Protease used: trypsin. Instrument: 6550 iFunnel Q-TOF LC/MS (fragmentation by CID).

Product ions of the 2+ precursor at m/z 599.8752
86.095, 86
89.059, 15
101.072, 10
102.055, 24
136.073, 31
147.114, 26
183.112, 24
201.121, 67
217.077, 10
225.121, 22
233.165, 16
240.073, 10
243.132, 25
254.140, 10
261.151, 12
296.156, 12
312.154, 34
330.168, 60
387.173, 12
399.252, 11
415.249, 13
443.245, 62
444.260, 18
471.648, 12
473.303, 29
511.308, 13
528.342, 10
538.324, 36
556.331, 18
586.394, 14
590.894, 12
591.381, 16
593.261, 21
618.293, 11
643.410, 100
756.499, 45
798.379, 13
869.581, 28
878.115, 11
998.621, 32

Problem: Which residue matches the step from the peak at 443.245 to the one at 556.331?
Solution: The residue mass of leucine or isoleucine (L/I) is 113.084, which matches the gap of 113.086.

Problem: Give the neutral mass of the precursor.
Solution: 1197.736 Da; that is (m/z − 1.00728) times 2.

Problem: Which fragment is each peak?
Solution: y1 at 147.11 | y4 at 473.30 | y5 at 586.39 | y6 at 643.41 | y7 at 756.50 | y8 at 869.58 | y9 at 998.62 | b2 at 201.12 | b3 at 330.17 | b4 at 443.25 | b5 at 556.33 | b2-18 at 183.11 | b3-18 at 312.15 | b5-18 at 538.32 | int EL-18 at 225.12 | int EL at 243.13 | imm(L/I) at 86.10 | imm(Q) at 101.07 | imm(E) at 102.06

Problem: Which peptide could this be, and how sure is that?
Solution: LSELLGIQVVK 0.99